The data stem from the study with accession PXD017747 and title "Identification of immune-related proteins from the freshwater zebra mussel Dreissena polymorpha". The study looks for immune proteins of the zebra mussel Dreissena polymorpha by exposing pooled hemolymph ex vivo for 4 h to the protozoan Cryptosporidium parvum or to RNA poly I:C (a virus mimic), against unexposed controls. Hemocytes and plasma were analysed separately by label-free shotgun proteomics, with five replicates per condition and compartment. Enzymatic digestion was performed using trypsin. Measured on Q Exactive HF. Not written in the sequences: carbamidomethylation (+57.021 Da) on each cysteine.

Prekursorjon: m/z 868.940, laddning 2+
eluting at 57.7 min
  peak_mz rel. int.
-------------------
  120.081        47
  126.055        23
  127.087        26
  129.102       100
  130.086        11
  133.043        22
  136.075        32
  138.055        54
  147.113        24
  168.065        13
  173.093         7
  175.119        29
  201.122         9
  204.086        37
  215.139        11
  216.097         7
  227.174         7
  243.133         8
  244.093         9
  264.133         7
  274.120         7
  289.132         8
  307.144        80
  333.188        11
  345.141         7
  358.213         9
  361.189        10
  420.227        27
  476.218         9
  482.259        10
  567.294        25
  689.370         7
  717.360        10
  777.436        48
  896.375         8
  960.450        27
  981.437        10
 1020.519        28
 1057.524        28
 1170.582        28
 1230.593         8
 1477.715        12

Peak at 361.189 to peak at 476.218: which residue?
The distance between the peaks is 115.029, which fits the residue mass of aspartate (D), 115.027.

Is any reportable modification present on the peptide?
No modification to report.

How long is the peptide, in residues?
14 residues long.

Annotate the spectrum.
147.113 y1
307.144 y2
420.227 y3
567.294 y4
777.436 y6
1020.519 y8
361.189 b3
476.218 b4
717.360 b6
960.450 b8
1170.582 b10
129.102 y1-H2O
130.086 y1-NH3
289.132 y2-H2O
689.370 a6
216.097 DQ-CO internal
244.093 DQ internal
274.120 LC internal
345.141 TDQ internal
358.213 PIF internal
120.081 F immonium
133.043 C(cam) immonium

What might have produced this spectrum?
  KMTDQINEPIFLCK [high]